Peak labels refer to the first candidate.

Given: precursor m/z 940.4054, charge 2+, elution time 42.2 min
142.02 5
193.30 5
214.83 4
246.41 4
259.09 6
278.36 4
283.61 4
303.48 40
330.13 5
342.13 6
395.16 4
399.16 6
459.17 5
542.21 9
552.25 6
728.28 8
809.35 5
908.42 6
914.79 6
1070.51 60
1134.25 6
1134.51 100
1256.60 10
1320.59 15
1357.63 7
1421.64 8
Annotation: 552.25 y(4), 809.35 y(6) +QE, 908.42 y(7) +V, 1134.51 y(9) +PE, 1320.59 y(10) +W, 1421.64 y(11) +T, 330.13 b(3) +EAE, 459.17 b(4) +E, 1070.51 y(9)-CH4SO, 1256.60 y(10)-CH4SO, 542.21 b(5)-H2O, 728.28 b(6)-H2O, 259.09 int(EE)
Peptide candidates:
1) EAEETWPEVQEEM[Oxidation]TR (almost certain, 99%)
PTMs: oxidation on M13
Error: +1.1 ppm
Bond coverage: 7 of 14
Organism: Drosophila melanogaster
Precursor neutral mass: 1878.796 Da
Residues whose order the peaks leave open: E1-E3, P7-E8, Q10-E11, E12-R15

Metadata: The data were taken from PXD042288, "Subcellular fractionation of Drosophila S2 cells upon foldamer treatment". Organism of origin: Drosophila melanogaster. Conditions of this sample: material: cultured cells; medium: Schneider's Drosophila medium; time: 48 h. Proteolysis was carried out with trypsin. MS/MS on Q Exactive HF, fragmentation by HCD.